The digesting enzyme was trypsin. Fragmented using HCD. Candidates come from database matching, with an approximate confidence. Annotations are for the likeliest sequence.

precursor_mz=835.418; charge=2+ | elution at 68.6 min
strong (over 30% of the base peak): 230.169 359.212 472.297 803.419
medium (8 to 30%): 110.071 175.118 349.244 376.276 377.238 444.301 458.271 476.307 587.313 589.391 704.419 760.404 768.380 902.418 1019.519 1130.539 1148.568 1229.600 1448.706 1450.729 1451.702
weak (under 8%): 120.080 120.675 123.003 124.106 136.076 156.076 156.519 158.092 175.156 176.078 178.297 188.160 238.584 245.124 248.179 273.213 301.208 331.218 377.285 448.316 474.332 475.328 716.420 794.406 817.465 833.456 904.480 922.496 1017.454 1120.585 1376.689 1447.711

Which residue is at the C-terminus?
R, that is, arginine.

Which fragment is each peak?
120.080 imm(F); 158.092 y1-NH3; 175.118 y1; 230.169 whole tag; 245.124 y2-NH3; 349.244 a1; 377.238 b1; 448.316 a2; 458.271 y4-CH4SO; 476.307 b2; 587.313 y5-CH4SO; 589.391 b3; 704.419 b4; 803.419 p-CH4SO(2+); 833.456 b5; 902.418 y8-CH4SO; 904.480 b6; 1019.519 b7; 1130.539 b8-H2O; 1148.568 b8; 1229.600 y11-CH4SO

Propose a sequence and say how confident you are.
1) [+229.1629]-FVLDEADEM[+15.9949]LSR: 99%

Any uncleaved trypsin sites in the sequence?
None.

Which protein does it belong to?
Eukaryotic initiation factor 4A-I (EIF4A1, P60842, Homo sapiens), residues 179 to 190; it is shared, with other genes numbering 3.

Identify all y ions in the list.
y1.

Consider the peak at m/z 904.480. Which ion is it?
Ion: b6. m/z: 904.480. Corresponds to the first 6 residues (FVLDEA), charge 1+.